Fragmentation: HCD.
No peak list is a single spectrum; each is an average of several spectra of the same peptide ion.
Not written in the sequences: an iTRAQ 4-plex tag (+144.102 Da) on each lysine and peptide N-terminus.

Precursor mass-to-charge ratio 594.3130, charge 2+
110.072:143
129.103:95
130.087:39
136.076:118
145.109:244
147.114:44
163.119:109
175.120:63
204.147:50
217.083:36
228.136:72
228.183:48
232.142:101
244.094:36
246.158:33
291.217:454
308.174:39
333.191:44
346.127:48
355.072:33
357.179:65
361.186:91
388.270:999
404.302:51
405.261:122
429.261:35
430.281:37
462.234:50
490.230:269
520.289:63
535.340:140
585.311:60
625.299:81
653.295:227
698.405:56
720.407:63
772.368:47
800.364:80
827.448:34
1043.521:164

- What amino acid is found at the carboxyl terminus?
  Residue: lysine (K).

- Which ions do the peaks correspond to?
  y1 = 291.22; y2 = 388.27; y3 = 535.34; y4 = 698.41; y5 = 827.45; b1 = 232.14; b2 = 361.19; b3 = 490.23; b4 = 653.30; b5 = 800.36; a1 = 204.15; a2 = 333.19; a3 = 462.23; a4 = 625.30; a5 = 772.37; prec-H2O 2+ = 585.31; Y immonium = 136.08; cleaved tag = 145.11

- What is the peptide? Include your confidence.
  SEEYFPK - secure, 99%

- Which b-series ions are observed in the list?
  b1, b2, b3, b4 and b5.

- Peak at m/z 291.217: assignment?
  The ion y1 accounts for m/z 291.217: the last residue (K), charge 1+.

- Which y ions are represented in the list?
  y1, y2, y3, y4 and y5.